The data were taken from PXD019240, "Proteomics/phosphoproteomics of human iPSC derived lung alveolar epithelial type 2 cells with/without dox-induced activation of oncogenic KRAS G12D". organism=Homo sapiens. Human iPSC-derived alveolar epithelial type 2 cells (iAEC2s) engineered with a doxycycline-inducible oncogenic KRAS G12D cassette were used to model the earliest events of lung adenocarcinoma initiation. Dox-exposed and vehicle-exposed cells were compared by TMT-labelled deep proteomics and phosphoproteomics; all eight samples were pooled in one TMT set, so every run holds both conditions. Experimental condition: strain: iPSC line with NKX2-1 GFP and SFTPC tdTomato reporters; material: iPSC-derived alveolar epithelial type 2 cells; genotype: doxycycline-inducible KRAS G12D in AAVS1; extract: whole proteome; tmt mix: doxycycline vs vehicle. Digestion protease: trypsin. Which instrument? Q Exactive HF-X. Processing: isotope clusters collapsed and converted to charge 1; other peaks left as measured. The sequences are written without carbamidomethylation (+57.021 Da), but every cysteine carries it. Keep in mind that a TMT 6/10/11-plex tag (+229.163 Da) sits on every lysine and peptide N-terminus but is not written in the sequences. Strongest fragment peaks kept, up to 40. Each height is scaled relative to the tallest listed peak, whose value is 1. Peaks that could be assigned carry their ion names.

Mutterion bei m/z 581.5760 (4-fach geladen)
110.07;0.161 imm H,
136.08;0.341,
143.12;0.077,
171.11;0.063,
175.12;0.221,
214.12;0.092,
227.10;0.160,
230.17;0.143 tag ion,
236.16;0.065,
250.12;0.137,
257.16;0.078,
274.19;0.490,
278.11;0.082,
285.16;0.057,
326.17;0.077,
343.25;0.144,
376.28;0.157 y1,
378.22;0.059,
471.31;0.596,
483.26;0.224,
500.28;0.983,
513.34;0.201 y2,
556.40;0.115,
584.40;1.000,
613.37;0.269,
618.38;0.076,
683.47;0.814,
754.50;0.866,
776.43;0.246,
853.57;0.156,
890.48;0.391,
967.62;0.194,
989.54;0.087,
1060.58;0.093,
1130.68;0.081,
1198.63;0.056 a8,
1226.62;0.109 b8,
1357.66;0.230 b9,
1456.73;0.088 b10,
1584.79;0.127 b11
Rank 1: TFDRFCGLMVQLLHK, probability 0.90
PTMs: only the fixed ones | Theoretical neutral mass: 2322.2746 Da | Bond coverage: 6 of 14 | Protein match: Ribosomal RNA small subunit methyltransferase NEP1 (EMG1, Q92979) | Position in protein: 129-143 | Precursor neutral mass: 2322.275 Da